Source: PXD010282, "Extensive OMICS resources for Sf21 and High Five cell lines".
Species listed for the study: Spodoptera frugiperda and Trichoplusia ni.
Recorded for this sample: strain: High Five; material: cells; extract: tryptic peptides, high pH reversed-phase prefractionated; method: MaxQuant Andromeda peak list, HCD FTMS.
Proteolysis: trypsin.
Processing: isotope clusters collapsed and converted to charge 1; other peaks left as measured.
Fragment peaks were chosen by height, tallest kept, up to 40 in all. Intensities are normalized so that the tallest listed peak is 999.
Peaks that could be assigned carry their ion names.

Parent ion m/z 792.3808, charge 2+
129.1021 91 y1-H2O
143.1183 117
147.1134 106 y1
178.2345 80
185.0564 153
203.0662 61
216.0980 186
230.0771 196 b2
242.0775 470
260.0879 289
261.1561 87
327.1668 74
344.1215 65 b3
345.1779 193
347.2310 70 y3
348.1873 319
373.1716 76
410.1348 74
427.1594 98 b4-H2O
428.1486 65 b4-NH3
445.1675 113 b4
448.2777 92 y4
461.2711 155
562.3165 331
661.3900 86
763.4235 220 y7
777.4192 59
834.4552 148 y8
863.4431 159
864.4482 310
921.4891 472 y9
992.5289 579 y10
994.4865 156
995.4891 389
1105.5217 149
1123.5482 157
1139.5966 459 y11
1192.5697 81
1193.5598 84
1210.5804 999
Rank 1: DNNTFASASLDTTVK (prob. 0.99)
Modifications: none
Formula: C66H106N18O27
Mass error: -0.3 ppm
Share of listed intensity explained: 34%
Bonds covered: 10 of 14
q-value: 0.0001
Measured neutral mass: 1582.747 Da